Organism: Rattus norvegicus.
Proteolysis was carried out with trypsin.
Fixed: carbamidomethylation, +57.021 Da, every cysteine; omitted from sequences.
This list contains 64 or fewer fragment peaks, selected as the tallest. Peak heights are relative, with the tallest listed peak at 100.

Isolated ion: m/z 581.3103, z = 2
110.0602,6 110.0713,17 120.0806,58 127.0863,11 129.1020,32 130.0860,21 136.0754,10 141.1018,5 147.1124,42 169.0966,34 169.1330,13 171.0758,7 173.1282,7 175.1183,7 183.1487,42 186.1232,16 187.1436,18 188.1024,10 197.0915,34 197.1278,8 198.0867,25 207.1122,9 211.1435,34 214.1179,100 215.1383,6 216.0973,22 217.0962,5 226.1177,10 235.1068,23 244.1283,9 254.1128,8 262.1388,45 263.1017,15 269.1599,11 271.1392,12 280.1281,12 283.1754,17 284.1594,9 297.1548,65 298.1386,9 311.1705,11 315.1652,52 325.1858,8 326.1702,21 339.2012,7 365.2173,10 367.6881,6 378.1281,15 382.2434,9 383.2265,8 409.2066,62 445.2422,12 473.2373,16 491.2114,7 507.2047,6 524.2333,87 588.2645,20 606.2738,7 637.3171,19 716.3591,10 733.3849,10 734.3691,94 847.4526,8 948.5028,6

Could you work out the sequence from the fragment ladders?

The precursor, m/z 581.3103 with charge state 2+, has neutral mass 1160.606 Da.

Start at 19.018 (water plus a proton) and follow the y series from the C-terminus:
y1 147.1124: +128.0946 = K
y2 262.1388: +115.0264 = D
y3 409.2066: +147.0678 = F
y4 524.2333: +115.0267 = a gap consistent with D
y5 637.3171: +113.0838 = L/I
y6 734.3691: +97.0520 = P
y7 847.4526: +113.0835 = L/I
y8 948.5028: +101.0502 = T
Gap between the last y ion and the whole peptide (MH+): 213.11 = a gap, perhaps G + R, or N + V

b series read N-terminus first; origin at a proton (1.007):
b2 214.1179: +213.1106 = a gap, perhaps G + R, or N + V
b3 315.1652: +101.0473 = T

Result: [213.1106 Da]TLPL[115.0267 Da]FDK, incomplete where a mass is shown. Any L could be I.

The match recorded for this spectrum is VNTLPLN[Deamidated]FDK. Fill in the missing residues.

213.1106: VN, 213.111 by calculation
115.0267: N[Deamidated], 115.027 by calculation
The whole peptide comes to 1160.608 Da, against 1160.606 measured.

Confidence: 0.99
Matched peaks: immonium F at 120.08 | y1-H2O at 129.10 | y1-NH3 at 130.09 | y1 at 147.11 | internal LP-CO at 183.15 | a2 at 186.12 | internal TL-CO at 187.14 | internal NT-CO at 188.10 | b2-NH3 at 197.09 | internal TL-H2O at 197.13 | internal NT-H2O at 198.09 | internal LP at 211.14 | b2 at 214.12 | internal TL at 215.14 | internal NT at 216.10 | internal N[Deamidated]F-CO at 235.11 | y2-H2O at 244.13 | y2 at 262.14 | internal N[Deamidated]F at 263.10 | b3-H2O at 297.15 | b3-NH3 at 298.14 | b3 at 315.17 | internal PLN[Deamidated] at 326.17 | y6²⁺ at 367.69 | internal N[Deamidated]FD at 378.13 | y3 at 409.21 | internal PLN[Deamidated]F at 473.24 | internal LN[Deamidated]FD at 491.21 | y4-NH3 at 507.20 | y4 at 524.23 | internal PLN[Deamidated]FD at 588.26 | y5 at 637.32 | y6-H2O at 716.36 | y6 at 734.37 | y7 at 847.45 | y8 at 948.50